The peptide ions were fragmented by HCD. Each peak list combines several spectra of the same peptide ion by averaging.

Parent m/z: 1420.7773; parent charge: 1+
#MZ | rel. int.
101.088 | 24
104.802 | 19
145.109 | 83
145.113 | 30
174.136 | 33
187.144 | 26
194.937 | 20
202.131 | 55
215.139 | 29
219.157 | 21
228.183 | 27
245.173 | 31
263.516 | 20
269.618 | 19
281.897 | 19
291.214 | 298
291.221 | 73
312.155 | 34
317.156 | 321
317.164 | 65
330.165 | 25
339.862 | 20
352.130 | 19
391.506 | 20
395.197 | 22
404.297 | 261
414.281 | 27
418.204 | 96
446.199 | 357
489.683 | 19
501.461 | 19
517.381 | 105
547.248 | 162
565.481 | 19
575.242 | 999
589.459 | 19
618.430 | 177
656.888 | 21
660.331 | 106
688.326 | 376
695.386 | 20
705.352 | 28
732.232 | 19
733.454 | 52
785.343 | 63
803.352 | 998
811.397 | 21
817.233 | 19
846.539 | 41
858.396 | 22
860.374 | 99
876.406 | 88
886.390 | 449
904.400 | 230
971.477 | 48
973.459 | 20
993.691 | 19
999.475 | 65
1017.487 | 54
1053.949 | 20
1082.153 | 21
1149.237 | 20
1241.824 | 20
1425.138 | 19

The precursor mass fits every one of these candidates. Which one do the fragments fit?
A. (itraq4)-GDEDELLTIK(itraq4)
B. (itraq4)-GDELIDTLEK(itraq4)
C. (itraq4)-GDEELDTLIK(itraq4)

(itraq4)-GDEELDTLIK(itraq4), choice C. b and y ions matched to peaks: 8 for A, 4 for B and 14 for C.

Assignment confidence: 0.99
Peak assignments: 145.109 is whole tag, 174.136 is a1, 187.144 is int TL-CO, 202.131 is b1, 215.139 is int TL, 291.214 is y1, 312.155 is int LDT-H2O, 317.156 is b2, 330.165 is int LDT, 404.297 is y2, 418.204 is a3, 446.199 is b3, 517.381 is y3, 547.248 is a4, 575.242 is b4, 618.430 is y4, 660.331 is a5, 688.326 is b5, 733.454 is y5, 785.343 is b6-H2O, 803.352 is b6, 846.539 is y6, 876.406 is a7, 886.390 is b7-H2O, 904.400 is b7, 999.475 is b8-H2O, 1017.487 is b8